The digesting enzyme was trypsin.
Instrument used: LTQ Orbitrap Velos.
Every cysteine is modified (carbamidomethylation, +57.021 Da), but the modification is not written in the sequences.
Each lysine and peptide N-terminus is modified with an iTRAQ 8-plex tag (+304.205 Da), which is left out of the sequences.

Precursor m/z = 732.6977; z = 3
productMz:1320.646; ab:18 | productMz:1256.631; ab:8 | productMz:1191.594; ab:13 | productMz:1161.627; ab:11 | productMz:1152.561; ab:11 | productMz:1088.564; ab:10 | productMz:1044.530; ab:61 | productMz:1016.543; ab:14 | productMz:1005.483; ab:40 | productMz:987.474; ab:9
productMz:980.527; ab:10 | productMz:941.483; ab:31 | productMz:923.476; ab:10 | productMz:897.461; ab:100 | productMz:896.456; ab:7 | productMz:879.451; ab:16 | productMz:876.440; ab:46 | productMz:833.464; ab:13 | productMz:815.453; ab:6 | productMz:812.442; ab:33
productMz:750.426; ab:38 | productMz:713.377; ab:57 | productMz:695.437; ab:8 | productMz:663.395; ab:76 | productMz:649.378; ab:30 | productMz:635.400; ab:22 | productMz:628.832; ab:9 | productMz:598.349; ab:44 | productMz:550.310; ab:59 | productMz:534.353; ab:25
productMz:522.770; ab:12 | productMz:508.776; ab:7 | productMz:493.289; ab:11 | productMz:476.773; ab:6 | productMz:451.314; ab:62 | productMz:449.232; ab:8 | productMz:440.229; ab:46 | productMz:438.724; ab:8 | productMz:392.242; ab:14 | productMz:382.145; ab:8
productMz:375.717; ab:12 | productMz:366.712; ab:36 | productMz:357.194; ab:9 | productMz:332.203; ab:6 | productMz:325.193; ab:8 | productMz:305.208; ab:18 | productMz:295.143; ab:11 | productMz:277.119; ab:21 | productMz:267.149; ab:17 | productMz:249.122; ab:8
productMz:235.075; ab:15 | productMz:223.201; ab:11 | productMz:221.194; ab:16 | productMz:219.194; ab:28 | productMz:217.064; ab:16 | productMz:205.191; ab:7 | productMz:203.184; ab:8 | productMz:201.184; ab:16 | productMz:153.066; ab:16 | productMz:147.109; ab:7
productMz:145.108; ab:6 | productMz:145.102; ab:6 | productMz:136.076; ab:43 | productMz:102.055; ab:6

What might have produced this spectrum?
STGISM[Oxidation]FFEYDM[Oxidation]K (near certain)

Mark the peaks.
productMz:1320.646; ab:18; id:b9 | productMz:1256.631; ab:8; id:unassigned | productMz:1191.594; ab:13; id:b8 | productMz:1161.627; ab:11; id:unassigned | productMz:1152.561; ab:11; id:y6 | productMz:1088.564; ab:10; id:unassigned | productMz:1044.530; ab:61; id:b7 | productMz:1016.543; ab:14; id:unassigned | productMz:1005.483; ab:40; id:y5 | productMz:987.474; ab:9; id:y5-H2O
productMz:980.527; ab:10; id:b7-CH4SO | productMz:941.483; ab:31; id:y5-CH4SO | productMz:923.476; ab:10; id:unassigned | productMz:897.461; ab:100; id:b6 | productMz:896.456; ab:7; id:unassigned | productMz:879.451; ab:16; id:b6-H2O | productMz:876.440; ab:46; id:y4 | productMz:833.464; ab:13; id:b6-CH4SO | productMz:815.453; ab:6; id:unassigned | productMz:812.442; ab:33; id:y4-CH4SO
productMz:750.426; ab:38; id:b5 | productMz:713.377; ab:57; id:y3 | productMz:695.437; ab:8; id:unassigned | productMz:663.395; ab:76; id:b4 | productMz:649.378; ab:30; id:y3-CH4SO | productMz:635.400; ab:22; id:a4 | productMz:628.832; ab:9; id:unassigned | productMz:598.349; ab:44; id:y2 | productMz:550.310; ab:59; id:b3 | productMz:534.353; ab:25; id:y2-CH4SO
productMz:522.770; ab:12; id:unassigned | productMz:508.776; ab:7; id:unassigned | productMz:493.289; ab:11; id:b2 | productMz:476.773; ab:6; id:unassigned | productMz:451.314; ab:62; id:y1 | productMz:449.232; ab:8; id:unassigned | productMz:440.229; ab:46; id:unassigned | productMz:438.724; ab:8; id:y4++ | productMz:392.242; ab:14; id:b1 | productMz:382.145; ab:8; id:unassigned
productMz:375.717; ab:12; id:unassigned | productMz:366.712; ab:36; id:unassigned | productMz:357.194; ab:9; id:y3++ | productMz:332.203; ab:6; id:unassigned | productMz:325.193; ab:8; id:y3-CH4SO++ | productMz:305.208; ab:18; id:unassigned | productMz:295.143; ab:11; id:internal-FF | productMz:277.119; ab:21; id:internal-FE | productMz:267.149; ab:17; id:internal-FF-CO | productMz:249.122; ab:8; id:internal-FE-CO
productMz:235.075; ab:15; id:internal-SM[Oxidation] | productMz:223.201; ab:11; id:unassigned | productMz:221.194; ab:16; id:unassigned | productMz:219.194; ab:28; id:unassigned | productMz:217.064; ab:16; id:internal-SM[Oxidation]-H2O | productMz:205.191; ab:7; id:unassigned | productMz:203.184; ab:8; id:unassigned | productMz:201.184; ab:16; id:unassigned | productMz:153.066; ab:16; id:unassigned | productMz:147.109; ab:7; id:unassigned
productMz:145.108; ab:6; id:unassigned | productMz:145.102; ab:6; id:unassigned | productMz:136.076; ab:43; id:Y immonium | productMz:102.055; ab:6; id:E immonium

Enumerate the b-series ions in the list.
b1, b2, b3, b4, b5, b6, b7, b8 and b9.

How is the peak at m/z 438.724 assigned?
For m/z 438.724, the assignment is y4++: the last 4 residues (YDMK), charge 2+.

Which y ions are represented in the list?
y1, y2, y3, y4, y5 and y6.

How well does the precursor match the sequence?
The calculated m/z comes out at 732.6986, for an error of -1.2 ppm.